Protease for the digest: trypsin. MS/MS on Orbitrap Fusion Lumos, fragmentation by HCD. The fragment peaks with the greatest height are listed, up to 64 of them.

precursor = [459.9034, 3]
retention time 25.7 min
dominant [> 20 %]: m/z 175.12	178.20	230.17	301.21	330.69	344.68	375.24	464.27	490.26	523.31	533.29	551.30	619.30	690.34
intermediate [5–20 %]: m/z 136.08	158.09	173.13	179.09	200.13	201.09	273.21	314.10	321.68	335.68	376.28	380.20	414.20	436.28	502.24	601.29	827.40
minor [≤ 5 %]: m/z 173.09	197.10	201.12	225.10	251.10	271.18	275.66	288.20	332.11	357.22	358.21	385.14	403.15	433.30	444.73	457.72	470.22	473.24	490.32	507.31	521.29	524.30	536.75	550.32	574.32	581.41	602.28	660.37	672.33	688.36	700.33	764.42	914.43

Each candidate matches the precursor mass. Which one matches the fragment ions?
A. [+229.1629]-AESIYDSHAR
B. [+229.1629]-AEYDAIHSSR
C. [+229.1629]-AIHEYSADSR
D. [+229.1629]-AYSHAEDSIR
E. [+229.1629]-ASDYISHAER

D, peptide [+229.1629]-AYSHAEDSIR. b and y ions matched in the spectrum: 2 for A, 3 for B, 2 for C, 18 for D and 2 for E.

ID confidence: 99%
Assignments: imm Y (136.08); y1-NH3 (158.09); AE-CO internal (173.09); SI-CO internal (173.13); y1 (175.12); SH-CO internal (197.10); AE internal (201.09); SI internal (201.12); SH internal (225.10); intact tag (230.17); YS internal (251.10); y2-NH3 (271.18); a1 (273.21); y2 (288.20); b1 (301.21); EDS-H2O internal (314.10); EDS internal (332.11); b4-H2O²⁺ (335.68); b4²⁺ (344.68); y3-H2O (357.22); y3-NH3 (358.21); y3 (375.24); b5²⁺ (380.20); AEDS internal (403.15); y7²⁺ (414.20); a2 (436.28); b6²⁺ (444.73); y8²⁺ (457.72); b2 (464.27); y4-NH3 (473.24); y4 (490.26); b7²⁺ (502.24); a3 (523.31); b3-H2O (533.29); b8-H2O²⁺ (536.75); b3 (551.30); y5-H2O (601.29); y5-NH3 (602.28); y5 (619.30); a4 (660.37); y6-H2O (672.33); b4 (688.36); y6 (690.34); y7 (827.40); y8 (914.43)